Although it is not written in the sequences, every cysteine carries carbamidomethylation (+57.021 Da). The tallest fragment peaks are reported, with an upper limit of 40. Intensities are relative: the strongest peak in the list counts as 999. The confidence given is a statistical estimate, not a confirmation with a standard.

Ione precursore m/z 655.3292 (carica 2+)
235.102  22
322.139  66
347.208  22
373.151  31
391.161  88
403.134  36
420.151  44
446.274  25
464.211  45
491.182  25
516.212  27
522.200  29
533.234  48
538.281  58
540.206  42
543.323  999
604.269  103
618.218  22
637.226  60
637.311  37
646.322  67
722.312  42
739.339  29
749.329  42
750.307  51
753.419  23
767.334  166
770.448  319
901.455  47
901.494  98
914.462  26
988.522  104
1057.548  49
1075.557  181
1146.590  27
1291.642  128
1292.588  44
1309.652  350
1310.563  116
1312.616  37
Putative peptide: YASSMNIPVTAR (confidence 99%)
Modifications: none
Bonds covered: 8 of 11
From protein: FAD linked oxidase domain protein (Amuc_1466, B2UL15)
Residues: 55-66
Taxon: Akkermansia muciniphila
Observed mass: 1308.644 Da
Residues the ladder does not order: N6-I7, T10-R12
Fragment matches:
- b3, 322.139
- y3, 347.208
- b4-H2O, 391.161
- internal SSMN, 420.151
- y4, 446.274
- b5-H2O, 522.200
- y10(2+), 538.281
- b5, 540.206
- y5, 543.323
- b6-NH3, 637.226
- p-H2O(2+), 646.322
- a7, 739.339
- b7-H2O, 749.329
- b7-NH3, 750.307
- y7-NH3, 753.419
- b7, 767.334
- y7, 770.448
- y8, 901.494
- y9, 988.522
- y10-H2O, 1057.548
- y10, 1075.557
- y11, 1146.590
- p, 1309.652

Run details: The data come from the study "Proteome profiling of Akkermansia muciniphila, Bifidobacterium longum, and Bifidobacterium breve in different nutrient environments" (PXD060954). The sample material stems from Akkermansia muciniphila ATCC BAA-835. Recorded for this sample: strain: ATCC BAA-835; treatment: monoculture; medium: BHI base medium; material: cell pellet; time: 24 h. Proteins were digested with trypsin. Recorded on timsTOF Pro.